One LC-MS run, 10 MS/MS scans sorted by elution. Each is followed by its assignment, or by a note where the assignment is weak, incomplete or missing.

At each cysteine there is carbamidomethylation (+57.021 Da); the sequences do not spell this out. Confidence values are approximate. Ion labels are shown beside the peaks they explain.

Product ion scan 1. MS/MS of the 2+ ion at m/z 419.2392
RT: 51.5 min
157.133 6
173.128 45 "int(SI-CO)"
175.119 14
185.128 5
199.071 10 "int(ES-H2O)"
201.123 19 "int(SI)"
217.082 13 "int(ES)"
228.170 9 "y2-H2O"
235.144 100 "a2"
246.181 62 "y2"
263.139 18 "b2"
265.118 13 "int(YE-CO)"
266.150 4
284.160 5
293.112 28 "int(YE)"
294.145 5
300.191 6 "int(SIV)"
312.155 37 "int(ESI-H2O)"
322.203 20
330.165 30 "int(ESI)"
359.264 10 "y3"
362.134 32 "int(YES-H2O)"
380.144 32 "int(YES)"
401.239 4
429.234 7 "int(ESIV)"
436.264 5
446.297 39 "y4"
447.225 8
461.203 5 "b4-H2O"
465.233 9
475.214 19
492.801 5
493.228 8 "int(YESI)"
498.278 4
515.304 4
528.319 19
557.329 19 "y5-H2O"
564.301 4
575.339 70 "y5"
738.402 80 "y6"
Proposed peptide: VYESIVK (firm)
Intensity explained: 83%; Backbone bonds with an ion: 5 of 6; Residues the ladder does not order: V6-K7

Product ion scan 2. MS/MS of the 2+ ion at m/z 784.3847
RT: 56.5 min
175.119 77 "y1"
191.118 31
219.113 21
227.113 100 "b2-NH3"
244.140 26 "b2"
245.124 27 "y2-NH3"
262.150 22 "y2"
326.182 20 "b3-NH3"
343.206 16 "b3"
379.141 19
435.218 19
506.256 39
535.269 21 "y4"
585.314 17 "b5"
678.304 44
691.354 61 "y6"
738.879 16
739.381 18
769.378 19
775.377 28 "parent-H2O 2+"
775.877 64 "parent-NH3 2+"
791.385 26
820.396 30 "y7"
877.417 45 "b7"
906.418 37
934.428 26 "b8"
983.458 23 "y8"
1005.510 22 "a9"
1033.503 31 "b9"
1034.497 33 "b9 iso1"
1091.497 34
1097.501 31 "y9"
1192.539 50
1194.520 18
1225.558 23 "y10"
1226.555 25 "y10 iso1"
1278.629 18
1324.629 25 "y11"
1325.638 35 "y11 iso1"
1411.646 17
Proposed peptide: SRVQNYEGVCISR (firm)
Intensity explained: 66%; Backbone bonds with an ion: 10 of 12; Residues the ladder does not order: S1-R2, C10-I11

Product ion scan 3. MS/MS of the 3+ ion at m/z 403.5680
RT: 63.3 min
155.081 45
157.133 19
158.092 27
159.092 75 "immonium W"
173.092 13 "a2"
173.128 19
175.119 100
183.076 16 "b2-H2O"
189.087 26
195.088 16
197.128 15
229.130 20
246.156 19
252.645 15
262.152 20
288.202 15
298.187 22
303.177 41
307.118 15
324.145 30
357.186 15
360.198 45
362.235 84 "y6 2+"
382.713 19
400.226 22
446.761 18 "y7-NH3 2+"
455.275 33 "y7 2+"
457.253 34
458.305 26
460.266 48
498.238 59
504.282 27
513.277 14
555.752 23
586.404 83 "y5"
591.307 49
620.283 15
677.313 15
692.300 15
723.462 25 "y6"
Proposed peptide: EAVWHGLIRK (good)
Intensity explained: 28%; Backbone bonds with an ion: 3 of 9; Residues the ladder does not order: E1-V3, G6-K10

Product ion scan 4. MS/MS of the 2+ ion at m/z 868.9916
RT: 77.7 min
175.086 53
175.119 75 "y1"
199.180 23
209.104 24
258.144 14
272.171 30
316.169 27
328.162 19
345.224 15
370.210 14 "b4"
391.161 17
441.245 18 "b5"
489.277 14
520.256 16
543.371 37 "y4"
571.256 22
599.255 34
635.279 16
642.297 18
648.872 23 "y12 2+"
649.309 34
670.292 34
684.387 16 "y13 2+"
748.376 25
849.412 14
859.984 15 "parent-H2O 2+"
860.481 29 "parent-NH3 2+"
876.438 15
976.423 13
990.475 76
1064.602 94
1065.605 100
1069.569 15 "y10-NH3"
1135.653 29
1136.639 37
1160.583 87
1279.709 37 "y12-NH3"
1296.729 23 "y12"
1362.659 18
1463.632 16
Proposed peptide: AAINAPIQGTAADVIRR (good)
Intensity explained: 24%; Backbone bonds with an ion: 4 of 16; Residues the ladder does not order: A1-N4, P6-D13, V14-R16
Likely co-fragmented peptide: FGADAHAPGMLHGAILR [z=2] - 391.161 (b4), 599.255 (b6), 670.292 (b7), 1064.602 (y10)

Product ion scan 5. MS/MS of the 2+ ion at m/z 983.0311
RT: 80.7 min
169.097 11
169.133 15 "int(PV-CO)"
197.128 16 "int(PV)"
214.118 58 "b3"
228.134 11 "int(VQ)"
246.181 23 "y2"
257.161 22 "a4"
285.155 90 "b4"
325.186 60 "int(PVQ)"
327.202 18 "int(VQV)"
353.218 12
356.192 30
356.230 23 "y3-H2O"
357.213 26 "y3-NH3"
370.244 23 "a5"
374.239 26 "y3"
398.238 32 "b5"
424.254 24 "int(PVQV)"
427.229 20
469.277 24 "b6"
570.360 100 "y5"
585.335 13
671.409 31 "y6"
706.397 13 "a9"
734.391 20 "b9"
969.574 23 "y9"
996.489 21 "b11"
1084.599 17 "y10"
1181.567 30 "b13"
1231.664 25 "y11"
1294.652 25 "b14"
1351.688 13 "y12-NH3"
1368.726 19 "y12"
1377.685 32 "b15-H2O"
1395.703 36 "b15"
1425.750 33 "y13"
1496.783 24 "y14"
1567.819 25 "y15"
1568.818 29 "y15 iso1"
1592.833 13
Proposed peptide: AAAAIAAGHFDGQITPVQVK (firm)
Intensity explained: 91%; Backbone bonds with an ion: 14 of 19; Residues the ladder does not order: G12-Q13, P16-V17, V19-K20

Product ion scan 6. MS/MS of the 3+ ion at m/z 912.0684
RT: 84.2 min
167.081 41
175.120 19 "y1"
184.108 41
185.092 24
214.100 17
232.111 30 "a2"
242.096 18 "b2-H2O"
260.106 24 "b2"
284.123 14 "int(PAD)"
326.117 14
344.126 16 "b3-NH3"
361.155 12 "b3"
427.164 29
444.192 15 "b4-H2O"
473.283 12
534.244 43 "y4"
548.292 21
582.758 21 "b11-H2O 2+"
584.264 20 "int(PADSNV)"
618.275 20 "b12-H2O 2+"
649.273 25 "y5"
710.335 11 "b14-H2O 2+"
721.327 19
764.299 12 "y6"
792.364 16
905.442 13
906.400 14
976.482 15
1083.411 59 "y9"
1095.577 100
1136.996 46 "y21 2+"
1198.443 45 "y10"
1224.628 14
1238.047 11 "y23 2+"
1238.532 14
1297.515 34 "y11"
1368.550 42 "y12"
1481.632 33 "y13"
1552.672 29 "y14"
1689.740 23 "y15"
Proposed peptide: QMTTPADSNVHALAVDGDFDDCQAR (firm)
Intensity explained: 61%; Backbone bonds with an ion: 14 of 24; Residues the ladder does not order: Q1-M2, P5-V10, G17-F19, C22-A24

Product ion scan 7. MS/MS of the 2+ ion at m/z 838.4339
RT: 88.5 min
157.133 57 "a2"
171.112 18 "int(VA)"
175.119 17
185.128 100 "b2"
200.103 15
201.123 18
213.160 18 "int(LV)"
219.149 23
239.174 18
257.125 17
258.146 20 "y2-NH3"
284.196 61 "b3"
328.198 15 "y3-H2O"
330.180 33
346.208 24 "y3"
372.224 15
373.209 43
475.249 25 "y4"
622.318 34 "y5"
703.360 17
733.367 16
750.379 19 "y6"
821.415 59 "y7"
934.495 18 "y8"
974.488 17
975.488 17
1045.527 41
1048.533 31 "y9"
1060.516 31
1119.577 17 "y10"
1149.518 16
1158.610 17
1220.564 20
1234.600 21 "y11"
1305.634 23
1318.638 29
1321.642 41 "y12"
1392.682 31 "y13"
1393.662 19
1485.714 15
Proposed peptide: ALVASDANIAQFEAQK (firm)
Intensity explained: 56%; Backbone bonds with an ion: 12 of 15; Residues the ladder does not order: A1-L2, A14-K16
Likely co-fragmented peptide: AAGGVCIADEVQTGLGR [z=2] - 175.119 (y1), 200.103 (b3), 257.125 (b4), 974.488 (y9), 1045.527 (y10), 1158.610 (y11), 1318.638 (y12)

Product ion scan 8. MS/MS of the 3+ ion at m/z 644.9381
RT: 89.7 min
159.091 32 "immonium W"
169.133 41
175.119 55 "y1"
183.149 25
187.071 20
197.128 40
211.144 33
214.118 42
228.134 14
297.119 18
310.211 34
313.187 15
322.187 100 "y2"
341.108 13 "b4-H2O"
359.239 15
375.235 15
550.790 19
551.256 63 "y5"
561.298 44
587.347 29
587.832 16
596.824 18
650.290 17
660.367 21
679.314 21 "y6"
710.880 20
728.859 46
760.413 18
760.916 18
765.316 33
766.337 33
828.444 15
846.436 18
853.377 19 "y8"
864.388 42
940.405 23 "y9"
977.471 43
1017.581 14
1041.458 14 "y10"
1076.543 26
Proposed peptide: GDGEEFAWTSSSQGGDFR (good)
Intensity explained: 30%; Backbone bonds with an ion: 7 of 17; Residues the ladder does not order: G1-W8, G14-D16
Likely co-fragmented peptide: LPVLVDCDSLR [z=2] - 211.144 (b2), 310.211 (b3), 375.235 (y3), 650.290 (y5), 765.316 (y6), 864.388 (y7), 977.471 (y8), 1076.543 (y9)

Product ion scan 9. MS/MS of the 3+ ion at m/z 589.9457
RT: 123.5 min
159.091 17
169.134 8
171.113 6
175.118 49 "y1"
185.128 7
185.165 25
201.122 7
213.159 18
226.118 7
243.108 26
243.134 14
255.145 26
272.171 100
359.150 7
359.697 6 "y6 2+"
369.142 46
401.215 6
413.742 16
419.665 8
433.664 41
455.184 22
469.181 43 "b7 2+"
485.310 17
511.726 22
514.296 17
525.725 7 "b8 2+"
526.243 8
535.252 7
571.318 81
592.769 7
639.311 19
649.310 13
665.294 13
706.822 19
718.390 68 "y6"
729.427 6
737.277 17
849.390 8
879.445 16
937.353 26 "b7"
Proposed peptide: CFDDNERLTLPMTR (tentative)

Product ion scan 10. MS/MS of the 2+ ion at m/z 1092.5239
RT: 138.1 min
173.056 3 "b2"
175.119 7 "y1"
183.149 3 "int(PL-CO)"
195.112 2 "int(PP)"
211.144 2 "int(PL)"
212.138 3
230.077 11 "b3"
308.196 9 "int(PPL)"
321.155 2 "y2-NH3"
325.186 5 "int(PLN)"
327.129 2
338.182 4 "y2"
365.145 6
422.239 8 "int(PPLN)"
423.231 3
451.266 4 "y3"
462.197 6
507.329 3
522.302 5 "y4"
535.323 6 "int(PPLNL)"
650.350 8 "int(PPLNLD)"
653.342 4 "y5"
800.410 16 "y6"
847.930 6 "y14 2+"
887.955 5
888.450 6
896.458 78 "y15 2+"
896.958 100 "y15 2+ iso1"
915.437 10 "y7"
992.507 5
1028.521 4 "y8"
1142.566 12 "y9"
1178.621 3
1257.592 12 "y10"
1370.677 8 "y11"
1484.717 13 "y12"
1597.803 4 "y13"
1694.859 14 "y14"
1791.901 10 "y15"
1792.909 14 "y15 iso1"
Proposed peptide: DGGYPPLNLDNIDFMALYR (firm)
Intensity explained: 90%; Backbone bonds with an ion: 17 of 18; Residues the ladder does not order: D1-G2

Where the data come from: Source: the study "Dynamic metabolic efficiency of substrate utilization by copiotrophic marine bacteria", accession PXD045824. Organisms in this study: Alteromonas macleodii and Ruegeria pomeroyi DSS-3. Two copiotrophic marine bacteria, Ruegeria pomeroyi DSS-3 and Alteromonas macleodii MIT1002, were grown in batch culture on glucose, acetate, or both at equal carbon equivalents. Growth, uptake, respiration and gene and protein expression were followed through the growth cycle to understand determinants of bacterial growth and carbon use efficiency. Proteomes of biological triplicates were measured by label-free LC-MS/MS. The sample: strain: DSS-3; material: cells; medium: acetate. The peptides result from digestion with trypsin. Measurements were performed with Orbitrap Fusion as the instrument.